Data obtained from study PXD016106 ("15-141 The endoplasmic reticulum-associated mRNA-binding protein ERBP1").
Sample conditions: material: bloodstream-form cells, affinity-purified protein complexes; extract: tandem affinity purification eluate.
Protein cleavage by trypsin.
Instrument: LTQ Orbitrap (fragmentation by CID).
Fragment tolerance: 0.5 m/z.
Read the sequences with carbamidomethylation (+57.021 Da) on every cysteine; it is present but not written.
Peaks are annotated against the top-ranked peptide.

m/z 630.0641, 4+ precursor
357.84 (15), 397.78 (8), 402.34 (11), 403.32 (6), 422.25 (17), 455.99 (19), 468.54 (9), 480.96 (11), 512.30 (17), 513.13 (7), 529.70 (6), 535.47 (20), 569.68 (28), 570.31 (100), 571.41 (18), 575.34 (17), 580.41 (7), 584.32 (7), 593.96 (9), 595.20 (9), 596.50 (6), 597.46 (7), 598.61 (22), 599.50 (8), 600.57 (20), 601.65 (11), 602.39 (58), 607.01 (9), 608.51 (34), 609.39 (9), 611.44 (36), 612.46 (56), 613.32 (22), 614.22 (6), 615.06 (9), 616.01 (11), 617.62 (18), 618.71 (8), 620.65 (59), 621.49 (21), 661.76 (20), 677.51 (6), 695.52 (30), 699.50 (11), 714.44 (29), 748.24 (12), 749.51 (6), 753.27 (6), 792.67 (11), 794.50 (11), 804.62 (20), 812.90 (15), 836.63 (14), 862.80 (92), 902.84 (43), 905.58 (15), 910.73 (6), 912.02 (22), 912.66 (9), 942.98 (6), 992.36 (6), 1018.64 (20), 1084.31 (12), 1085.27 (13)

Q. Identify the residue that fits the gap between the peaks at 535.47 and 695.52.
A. Spacing 160.05 -> cysteine (C) with carbamidomethylation, residue mass 160.03.

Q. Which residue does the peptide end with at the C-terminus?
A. Arginine, i.e. R.

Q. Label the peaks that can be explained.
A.
- y3, 422.25
- y4, 535.47
- y5, 695.52
- y6, 794.50
- y12(2+), 748.24
- y15(2+), 902.84
- y15(3+), 602.39
- b6, 714.44
- b6(2+), 357.84
- b8, 910.73
- b8(2+), 455.99
- b14(2+), 812.90
- b15(2+), 862.80
- b16(2+), 912.02
- b16(3+), 608.51
- b17(2+), 992.36
- y5-H2O, 677.51
- b5-NH3, 584.32

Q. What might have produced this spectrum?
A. SRHGYLPVLNDKDEVVCLCSR
Confidence: high

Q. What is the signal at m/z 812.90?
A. m/z 812.90 = b14(2+); the first 14 residues (SRHGYLPVLNDKDE), charge 2+.

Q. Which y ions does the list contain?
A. y3, y4, y5, y6, y12 and y15.